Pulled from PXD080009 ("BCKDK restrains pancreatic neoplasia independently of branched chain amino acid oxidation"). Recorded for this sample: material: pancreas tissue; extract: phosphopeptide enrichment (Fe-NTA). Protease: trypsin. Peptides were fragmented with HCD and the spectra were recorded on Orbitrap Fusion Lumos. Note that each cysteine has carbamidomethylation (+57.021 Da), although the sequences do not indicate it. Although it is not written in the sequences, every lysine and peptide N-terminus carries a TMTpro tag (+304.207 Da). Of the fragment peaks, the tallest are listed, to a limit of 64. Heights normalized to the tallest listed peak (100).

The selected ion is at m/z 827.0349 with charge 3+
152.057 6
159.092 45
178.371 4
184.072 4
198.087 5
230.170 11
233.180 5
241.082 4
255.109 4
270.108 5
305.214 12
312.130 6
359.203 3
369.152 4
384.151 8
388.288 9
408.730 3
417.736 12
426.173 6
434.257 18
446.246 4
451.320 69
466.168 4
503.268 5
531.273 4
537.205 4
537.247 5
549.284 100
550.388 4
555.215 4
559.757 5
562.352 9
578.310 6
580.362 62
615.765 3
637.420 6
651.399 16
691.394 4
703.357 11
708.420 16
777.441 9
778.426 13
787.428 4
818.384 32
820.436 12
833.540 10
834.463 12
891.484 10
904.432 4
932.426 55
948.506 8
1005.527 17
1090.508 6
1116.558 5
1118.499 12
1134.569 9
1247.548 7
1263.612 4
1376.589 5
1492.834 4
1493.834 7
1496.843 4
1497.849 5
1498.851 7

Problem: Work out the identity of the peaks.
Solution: 451.320 y1 | 580.362 y2 | 651.399 y3 | 708.420 y4 | 434.257 b1 | 549.284 b2 | 703.357 b4 | 818.384 b5 | 932.426 b6 | 1118.499 b7 | 1247.548 b8 | 1376.589 b9 | 562.352 y2-H2O | 691.394 y4-NH3 | 777.441 y5-H3PO4 | 834.463 y6-H3PO4 | 417.736 y6-H3PO4++ | 891.484 y7-H3PO4 | 446.246 y7-H3PO4++ | 948.506 y8-H3PO4 | 1005.527 y9-H3PO4 | 503.268 y9-H3PO4++ | 1134.569 y10-H3PO4 | 1263.612 y11-H3PO4 | 531.273 b2-H2O | 904.432 a6 | 1090.508 a7 | 270.108 internal-DPG | 384.151 internal-PGDN | 159.092 Imm-W | 305.214 tag ion

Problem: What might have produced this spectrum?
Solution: EDPGDNWEEGGGGS(+79.97)GAEK
Confidence: high